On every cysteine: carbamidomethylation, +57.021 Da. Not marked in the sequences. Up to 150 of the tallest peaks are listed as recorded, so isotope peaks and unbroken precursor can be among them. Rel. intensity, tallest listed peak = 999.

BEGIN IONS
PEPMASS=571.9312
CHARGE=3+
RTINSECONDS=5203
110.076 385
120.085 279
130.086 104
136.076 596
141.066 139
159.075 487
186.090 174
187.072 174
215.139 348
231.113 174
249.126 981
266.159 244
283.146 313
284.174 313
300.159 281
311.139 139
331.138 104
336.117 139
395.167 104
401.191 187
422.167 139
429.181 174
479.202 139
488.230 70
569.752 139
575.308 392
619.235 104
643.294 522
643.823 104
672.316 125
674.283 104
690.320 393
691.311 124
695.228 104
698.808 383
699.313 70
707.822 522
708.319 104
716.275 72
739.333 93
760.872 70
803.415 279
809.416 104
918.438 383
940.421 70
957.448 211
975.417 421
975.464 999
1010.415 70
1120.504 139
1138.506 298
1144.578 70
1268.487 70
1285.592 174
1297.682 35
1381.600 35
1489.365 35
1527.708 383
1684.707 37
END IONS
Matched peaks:
m/z 284.174: y2 +HK
m/z 690.320: y6
m/z 803.415: y7 +L
m/z 918.438: y8 +D
m/z 975.464: y9 +G
m/z 488.230: y9^2+
m/z 1138.506: y10 +Y
m/z 569.752: y10^2+
m/z 1285.592: y11 +F
m/z 643.294: y11^2+
m/z 707.822: y12^2+ +E
m/z 1527.708: y13 +I
m/z 187.072: b2 +DA
m/z 300.159: b3 +I
m/z 739.333: b6 +EFY
m/z 130.086: y1-NH3
m/z 672.316: y6-H2O
m/z 957.448: y9-H2O
m/z 1120.504: y10-H2O
m/z 698.808: y12-H2O^2+
m/z 159.075: a2
m/z 283.146: int(FY-CO)
m/z 311.139: int(FY)
m/z 136.076: Y immonium
m/z 699.313: y12-H2O^2+ isotope
m/z 708.319: y12^2+ isotope
What it could be:
  DAIEFYGDLDGSFHK (prob. 99%)
Modified residues: none | Elemental formula: C78H108N18O26 | Calculated mass: 1712.7682 Da | Bonds covered: 9 of 14 | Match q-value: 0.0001 | Measured neutral mass: 1712.772 Da

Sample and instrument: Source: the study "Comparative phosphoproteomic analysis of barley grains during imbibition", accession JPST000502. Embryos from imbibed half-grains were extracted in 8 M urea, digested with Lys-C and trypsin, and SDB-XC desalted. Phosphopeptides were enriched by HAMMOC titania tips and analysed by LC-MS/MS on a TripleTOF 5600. Sample details: organism: Hordeum vulgare; strain: Golden Promise; material: embryo; extract: phosphopeptide enrichment (HAMMOC, titania). The digest was prepared with trypsin. Acquisition was done on TripleTOF 5600.